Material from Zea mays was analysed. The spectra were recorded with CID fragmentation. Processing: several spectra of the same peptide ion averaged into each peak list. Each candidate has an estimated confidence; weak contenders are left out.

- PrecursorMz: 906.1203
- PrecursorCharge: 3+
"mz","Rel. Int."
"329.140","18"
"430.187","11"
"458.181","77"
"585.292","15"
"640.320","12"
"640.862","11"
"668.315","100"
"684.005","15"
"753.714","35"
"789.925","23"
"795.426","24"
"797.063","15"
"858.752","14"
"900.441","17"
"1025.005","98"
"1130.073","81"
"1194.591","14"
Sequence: AAGEEPLPEEDPSNPIFKPIPEPSR
Probability correct: 90%
Formula: C121H186N30O41; Monoisotopic mass: 2715.3392 Da; Share of listed intensity explained: 89%; Order not fixed by the main ion series: G3-E4, P6-L7, P8-D11, P12-N14, P15-K18, P19-I20, P21-R25
Peaks accounted for: y5 at 585.292, y7 +PI at 795.426, y11 2+ at 640.862, y14 2+ +PSN at 789.925, y18 2+ at 1025.005, y20 2+ +PL at 1130.073, y21 2+ +E at 1194.591, y23 3+ +GE at 858.752, b4 at 329.140, b5 +E at 458.181, b7 +PL at 668.315, a5 at 430.187, a7 at 640.320, prec-NH3 3+ at 900.441